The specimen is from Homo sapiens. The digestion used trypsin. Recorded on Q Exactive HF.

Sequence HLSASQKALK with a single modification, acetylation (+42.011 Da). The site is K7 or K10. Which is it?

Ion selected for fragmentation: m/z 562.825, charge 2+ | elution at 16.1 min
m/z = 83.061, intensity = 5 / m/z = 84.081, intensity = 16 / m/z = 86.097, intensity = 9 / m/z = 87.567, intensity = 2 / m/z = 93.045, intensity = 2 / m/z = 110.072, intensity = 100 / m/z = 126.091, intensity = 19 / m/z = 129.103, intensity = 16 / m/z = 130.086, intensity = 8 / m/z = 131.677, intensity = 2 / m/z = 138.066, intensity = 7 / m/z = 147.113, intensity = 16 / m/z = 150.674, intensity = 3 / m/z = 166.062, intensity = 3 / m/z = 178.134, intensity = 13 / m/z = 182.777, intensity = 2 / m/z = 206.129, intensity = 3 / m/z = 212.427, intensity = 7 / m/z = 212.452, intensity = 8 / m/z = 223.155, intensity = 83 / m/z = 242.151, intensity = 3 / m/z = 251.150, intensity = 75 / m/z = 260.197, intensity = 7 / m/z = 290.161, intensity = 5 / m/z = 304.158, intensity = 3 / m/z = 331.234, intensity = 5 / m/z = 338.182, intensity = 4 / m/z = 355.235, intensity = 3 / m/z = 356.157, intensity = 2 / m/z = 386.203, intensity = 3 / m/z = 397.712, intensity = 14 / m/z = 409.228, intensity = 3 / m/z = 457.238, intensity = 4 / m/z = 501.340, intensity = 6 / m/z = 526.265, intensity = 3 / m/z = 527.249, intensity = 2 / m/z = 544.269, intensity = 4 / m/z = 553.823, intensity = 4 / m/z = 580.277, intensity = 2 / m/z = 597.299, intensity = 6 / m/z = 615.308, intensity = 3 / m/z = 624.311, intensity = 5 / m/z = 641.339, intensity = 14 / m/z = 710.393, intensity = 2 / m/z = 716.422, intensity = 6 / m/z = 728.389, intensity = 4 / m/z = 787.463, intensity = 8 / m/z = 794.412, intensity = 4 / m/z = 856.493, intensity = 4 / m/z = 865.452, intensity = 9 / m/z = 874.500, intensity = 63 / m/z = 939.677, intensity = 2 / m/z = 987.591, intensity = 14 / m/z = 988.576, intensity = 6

With the modification on K7 there is a fit to y_1 at 147.113, b_7^2+ at 397.712 and b_8 at 865.452; with it on K10 there is not. The answer is K7, corresponding to HLSASQK[Acetyl]ALK.

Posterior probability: 0.99
Fragment annotation:
- 84.081: imm. K-17
- 86.097: imm. L/I
- 110.072: imm. H
- 126.091: imm. K(ac)-17
- 129.103: y_1-18
- 130.086: y_1-17
- 147.113: y_1
- 223.155: a_2
- 242.151: int K[Acetyl]A
- 251.150: b_2
- 260.197: y_2
- 331.234: y_3
- 338.182: b_3
- 355.235: int K[Acetyl]AL
- 386.203: int SQK[Acetyl]
- 397.712: b_7^2+
- 457.238: int ASQK[Acetyl]
- 501.340: y_4
- 553.823: parent-18^2+
- 624.311: b_6
- 787.463: y_7
- 794.412: b_7
- 856.493: y_8-18
- 865.452: b_8
- 874.500: y_8
- 987.591: y_9